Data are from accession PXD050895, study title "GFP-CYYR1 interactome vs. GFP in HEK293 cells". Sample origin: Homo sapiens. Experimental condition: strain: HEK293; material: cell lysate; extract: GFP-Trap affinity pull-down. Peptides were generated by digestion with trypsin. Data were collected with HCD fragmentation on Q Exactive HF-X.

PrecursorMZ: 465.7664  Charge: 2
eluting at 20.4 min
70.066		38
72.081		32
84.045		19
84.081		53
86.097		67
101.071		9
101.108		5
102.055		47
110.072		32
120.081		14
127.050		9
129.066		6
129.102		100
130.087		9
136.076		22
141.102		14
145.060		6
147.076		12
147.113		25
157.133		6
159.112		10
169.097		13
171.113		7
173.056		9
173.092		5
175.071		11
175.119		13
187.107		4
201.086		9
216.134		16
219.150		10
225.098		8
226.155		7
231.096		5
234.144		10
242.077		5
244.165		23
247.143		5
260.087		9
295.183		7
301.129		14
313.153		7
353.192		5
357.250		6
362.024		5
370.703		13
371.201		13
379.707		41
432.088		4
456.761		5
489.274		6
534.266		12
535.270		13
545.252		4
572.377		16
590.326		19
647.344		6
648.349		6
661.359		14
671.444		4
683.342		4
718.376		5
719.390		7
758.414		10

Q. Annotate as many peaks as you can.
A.
70.066 → immonium P
72.081 → immonium V
84.081 → immonium K-NH3
86.097 → immonium L/I
101.108 → immonium K
129.102 → y1-H2O
130.087 → y1-NH3
145.060 → a2
147.113 → y1
173.056 → b2
226.155 → y2-H2O
242.077 → b3-H2O
244.165 → y2
260.087 → b3
357.250 → y3
456.761 → p-H2O²⁺
572.377 → y5
671.444 → y6

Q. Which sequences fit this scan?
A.
1) GDSVSKLPK (confidence 0.99)

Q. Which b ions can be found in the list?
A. b2 and b3.